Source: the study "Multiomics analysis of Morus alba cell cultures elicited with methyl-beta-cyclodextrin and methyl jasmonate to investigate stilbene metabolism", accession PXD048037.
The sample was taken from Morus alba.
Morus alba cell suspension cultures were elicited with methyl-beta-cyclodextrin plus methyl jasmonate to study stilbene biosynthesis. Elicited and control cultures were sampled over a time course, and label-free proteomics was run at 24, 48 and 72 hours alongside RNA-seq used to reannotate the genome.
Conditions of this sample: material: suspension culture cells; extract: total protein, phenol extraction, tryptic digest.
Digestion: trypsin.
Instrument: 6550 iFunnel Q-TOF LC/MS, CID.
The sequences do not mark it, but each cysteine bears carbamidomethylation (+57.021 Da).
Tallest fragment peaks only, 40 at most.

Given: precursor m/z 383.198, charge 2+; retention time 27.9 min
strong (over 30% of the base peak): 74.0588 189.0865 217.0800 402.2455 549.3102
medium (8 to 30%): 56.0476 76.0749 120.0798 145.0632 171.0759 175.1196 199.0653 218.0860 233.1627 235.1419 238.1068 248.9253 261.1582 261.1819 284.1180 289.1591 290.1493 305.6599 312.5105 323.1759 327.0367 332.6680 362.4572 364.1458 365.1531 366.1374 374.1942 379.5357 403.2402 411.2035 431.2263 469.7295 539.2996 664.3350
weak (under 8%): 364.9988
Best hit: ESFLGGR [fairly high, 85%]
PTMs: none
Calculated monoisotopic mass: 764.3817 Da
Share of listed intensity explained: 48%
Bond coverage: 4 of 6
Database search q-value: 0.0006
Protein match: Uncharacterized protein (L484_023867, W9RFU6)
Residues: 88-94
Observed mass: 764.381 Da
Fragment annotation:
549.3102,y5
217.0800,b2
189.0865,a2
402.2455,y4
374.1942,parent-H2O++
120.0798,imm. F
289.1591,y3
175.1196,y1
233.1627,int(FL-CO)
261.1582,int(FL)
364.1458,b3
218.0860,b2 isotope